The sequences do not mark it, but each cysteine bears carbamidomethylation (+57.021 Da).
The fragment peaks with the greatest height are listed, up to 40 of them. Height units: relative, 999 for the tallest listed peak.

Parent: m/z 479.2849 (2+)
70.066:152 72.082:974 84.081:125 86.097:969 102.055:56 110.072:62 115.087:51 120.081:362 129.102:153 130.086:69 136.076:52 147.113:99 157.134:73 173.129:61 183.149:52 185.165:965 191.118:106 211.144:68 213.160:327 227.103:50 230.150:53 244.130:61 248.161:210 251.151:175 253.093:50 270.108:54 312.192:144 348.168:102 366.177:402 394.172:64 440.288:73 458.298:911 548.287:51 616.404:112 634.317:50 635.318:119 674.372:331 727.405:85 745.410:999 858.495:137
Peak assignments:
immonium P	70.066
immonium V	72.082
immonium K-NH3	84.081
immonium L/I	86.097
immonium E	102.055
y1-H2O+	129.102
y1-NH3+	130.086
y1+	147.113
PL-CO internal	183.149
a2+	185.165
PL internal	211.144
b2+	213.160
EP internal	227.103
y2-H2O+	230.150
y2+	248.161
PLT internal	312.192
y4-H2O+	440.288
y4+	458.298
y6+	674.372
y7-H2O+	727.405
y7+	745.410
y8+	858.495
Best candidate: VLASEPLTK
Confidence: 0.99
Chemical formula: C43H76N10O14
Explained intensity: 78%
Cleavages seen: 6 of 8
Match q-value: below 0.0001
Source protein: Uronate isomerase (uxaC, A0A0B7H3E9)
Observed mass: 956.555 Da

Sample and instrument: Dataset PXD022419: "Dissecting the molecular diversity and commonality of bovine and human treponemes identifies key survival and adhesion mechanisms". Recorded for this sample: organism: Treponema phagedenis; material: cell pellet. The proteins were cleaved with trypsin. Instrument used: Q Exactive.